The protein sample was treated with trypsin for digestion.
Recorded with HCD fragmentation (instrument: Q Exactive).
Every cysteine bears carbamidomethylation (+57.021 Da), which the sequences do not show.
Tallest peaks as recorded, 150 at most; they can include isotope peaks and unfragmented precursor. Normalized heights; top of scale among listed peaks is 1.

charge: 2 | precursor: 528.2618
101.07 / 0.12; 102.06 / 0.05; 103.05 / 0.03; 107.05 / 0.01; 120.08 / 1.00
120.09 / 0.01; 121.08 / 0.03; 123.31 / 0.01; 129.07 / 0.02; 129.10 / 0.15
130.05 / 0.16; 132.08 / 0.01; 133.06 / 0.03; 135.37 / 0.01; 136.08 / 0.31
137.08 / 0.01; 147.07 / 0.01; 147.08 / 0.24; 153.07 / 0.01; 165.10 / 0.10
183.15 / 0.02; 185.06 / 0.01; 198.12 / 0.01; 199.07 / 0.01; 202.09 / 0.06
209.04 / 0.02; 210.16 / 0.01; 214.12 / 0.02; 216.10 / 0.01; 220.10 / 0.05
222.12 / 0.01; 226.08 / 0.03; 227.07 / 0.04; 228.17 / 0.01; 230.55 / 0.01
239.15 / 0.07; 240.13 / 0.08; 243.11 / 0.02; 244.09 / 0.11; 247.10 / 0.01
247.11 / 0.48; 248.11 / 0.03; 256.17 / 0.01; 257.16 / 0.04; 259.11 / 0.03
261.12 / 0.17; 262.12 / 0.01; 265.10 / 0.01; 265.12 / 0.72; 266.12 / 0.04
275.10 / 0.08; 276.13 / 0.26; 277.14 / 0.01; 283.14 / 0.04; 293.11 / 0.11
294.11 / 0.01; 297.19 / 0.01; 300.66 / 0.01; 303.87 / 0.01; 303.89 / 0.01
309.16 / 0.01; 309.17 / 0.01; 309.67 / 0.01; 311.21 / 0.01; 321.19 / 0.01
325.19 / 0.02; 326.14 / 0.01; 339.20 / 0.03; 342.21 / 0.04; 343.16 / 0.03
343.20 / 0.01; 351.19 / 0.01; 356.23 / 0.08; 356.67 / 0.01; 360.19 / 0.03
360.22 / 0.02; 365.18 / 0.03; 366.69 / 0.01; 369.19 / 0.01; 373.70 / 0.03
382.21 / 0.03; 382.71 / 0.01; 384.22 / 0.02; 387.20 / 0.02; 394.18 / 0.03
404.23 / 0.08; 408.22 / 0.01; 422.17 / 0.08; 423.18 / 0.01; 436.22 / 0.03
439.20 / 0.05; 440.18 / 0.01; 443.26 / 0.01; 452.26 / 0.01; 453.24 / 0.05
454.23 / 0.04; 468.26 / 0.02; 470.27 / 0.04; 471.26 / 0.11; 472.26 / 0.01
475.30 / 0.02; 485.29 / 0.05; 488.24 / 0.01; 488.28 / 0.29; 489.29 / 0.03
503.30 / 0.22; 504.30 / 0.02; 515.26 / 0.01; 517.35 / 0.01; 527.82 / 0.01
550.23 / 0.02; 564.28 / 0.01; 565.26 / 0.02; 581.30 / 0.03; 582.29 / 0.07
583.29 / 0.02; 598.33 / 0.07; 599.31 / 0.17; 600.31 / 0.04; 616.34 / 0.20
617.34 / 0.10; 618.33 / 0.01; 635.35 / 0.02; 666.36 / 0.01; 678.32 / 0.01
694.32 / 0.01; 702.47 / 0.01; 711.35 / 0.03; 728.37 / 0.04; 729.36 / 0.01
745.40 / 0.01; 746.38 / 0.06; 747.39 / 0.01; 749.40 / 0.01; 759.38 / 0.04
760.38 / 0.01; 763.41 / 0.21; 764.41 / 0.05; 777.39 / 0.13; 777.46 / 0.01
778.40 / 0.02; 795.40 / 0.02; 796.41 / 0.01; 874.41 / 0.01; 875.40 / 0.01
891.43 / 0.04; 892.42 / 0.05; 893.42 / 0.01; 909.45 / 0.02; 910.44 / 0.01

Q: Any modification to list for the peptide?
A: No reportable modification.

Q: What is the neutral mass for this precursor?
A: A neutral mass of 1054.509 Da follows from (m/z − 1.00728) × 2.

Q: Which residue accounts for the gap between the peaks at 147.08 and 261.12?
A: The spacing of 114.04 matches asparagine (N), whose residue mass is 114.04.

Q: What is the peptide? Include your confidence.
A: EYFQKVNQ
Reliability: near certain

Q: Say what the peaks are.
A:
mz,ion
101.07,immonium Q
102.06,a1
120.08,immonium F
121.08,immonium F 13C
129.07,y1-H2O
130.05,y1-NH3
136.08,immonium Y
137.08,immonium Y 13C
147.08,y1
214.12,int VN
228.17,int KV
243.11,y2-H2O
244.09,y2-NH3
257.16,int QK
261.12,y2
262.12,y2 13C
265.12,a2
266.12,a2 13C
275.10,b2-H2O
276.13,int FQ
277.14,int FQ 13C
293.11,b2
294.11,b2 13C
342.21,int KVN
343.16,y3-NH3
356.23,int QKV
360.19,y3
373.70,y6-NH3^2
382.21,y6^2
382.71,y6^2 13C
404.23,int FQK
422.17,b3-H2O
423.18,b3-H2O 13C
439.20,int YFQ
440.18,b3
470.27,y4-H2O
471.26,y4-NH3
472.26,y4-NH3 13C
488.28,y4
489.29,y4 13C
503.30,int FQKV
504.30,int FQKV 13C
550.23,b4-H2O
599.31,y5-NH3
600.31,y5-NH3 13C
616.34,y5
617.34,y5 13C
678.32,b5-H2O
746.38,y6-NH3
747.39,y6-NH3 13C
763.41,y6
764.41,y6 13C
777.39,b6-H2O
778.40,b6-H2O 13C
795.40,b6
796.41,b6 13C
891.43,b7-H2O
892.42,b7-NH3
893.42,b7-NH3 13C
909.45,b7